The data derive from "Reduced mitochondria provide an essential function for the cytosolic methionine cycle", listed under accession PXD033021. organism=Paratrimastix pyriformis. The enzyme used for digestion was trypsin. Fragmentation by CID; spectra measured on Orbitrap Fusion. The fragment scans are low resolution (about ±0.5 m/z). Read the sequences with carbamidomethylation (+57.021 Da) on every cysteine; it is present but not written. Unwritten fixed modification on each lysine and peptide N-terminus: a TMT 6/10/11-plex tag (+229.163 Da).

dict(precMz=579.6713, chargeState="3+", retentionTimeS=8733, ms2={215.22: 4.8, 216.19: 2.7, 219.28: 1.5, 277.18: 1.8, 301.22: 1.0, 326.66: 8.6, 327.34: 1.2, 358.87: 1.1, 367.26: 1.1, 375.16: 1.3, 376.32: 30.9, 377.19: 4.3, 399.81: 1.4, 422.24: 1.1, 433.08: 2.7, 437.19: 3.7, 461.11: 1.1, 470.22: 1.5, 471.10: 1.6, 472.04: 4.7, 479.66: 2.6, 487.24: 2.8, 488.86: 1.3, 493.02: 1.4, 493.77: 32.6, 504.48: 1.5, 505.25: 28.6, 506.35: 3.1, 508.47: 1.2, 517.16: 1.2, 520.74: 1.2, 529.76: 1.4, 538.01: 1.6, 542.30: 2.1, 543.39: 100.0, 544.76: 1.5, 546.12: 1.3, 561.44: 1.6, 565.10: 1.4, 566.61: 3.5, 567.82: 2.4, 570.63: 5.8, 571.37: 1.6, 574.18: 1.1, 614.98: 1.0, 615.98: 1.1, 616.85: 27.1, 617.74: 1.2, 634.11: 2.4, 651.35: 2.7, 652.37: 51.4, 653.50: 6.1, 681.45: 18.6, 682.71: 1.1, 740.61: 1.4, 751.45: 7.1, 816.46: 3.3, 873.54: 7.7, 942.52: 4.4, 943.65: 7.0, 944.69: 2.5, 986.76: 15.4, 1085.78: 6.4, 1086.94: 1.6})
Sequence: AWESLGLVFEK, 99%
Mods: only the fixed ones
Molecular formula: C77[13C]8H131N15[15N]2O21
Calculated monoisotopic mass: 1735.9915 Da
Error: +0.4 ppm
Cleavages seen: 6 of 10
Taxon: Paratrimastix pyriformis
Peak assignments: y3++ (326.66); y1 (376.32); y1 M+1 (377.19); y5++ (433.08); b6++ (437.19); b7++ (493.77); y2 (505.25); y2 M+1 (506.35); b8++ (543.39); b9++ or y9-H2O++ (616.85); y3 (652.37); y3 M+1 (653.50); b10++ (681.45); y4 (751.45); b5 (816.46); b6 (873.54); b7 (986.76); b8 (1085.78); b8 M+1 (1086.94)